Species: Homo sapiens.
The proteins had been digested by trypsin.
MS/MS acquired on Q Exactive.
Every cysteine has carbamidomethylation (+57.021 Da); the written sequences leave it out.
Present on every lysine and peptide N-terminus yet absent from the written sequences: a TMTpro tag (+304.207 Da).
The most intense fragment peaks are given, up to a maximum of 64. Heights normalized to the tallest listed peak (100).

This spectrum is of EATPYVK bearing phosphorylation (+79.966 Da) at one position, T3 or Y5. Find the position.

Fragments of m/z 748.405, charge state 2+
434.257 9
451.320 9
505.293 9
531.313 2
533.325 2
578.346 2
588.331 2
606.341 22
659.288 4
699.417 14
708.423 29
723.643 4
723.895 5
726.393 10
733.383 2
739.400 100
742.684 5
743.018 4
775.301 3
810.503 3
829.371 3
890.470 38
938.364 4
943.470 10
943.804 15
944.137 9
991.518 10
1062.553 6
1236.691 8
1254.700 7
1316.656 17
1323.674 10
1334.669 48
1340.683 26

The residue carrying it is Y5: EATPY(ph)VK. The assignment to Y5 agrees with b3 at 606.341 and y4 at 890.470, while the assignment to T3 does not.

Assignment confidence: 95%
Marked peaks:
  434.257 b1
  451.320 y1
  505.293 b2
  578.346 a3
  588.331 b3-H2O
  606.341 b3
  699.417 precursor-H3PO4++
  739.400 precursor-H2O++
  890.470 y4
  991.518 y5
  1062.553 y6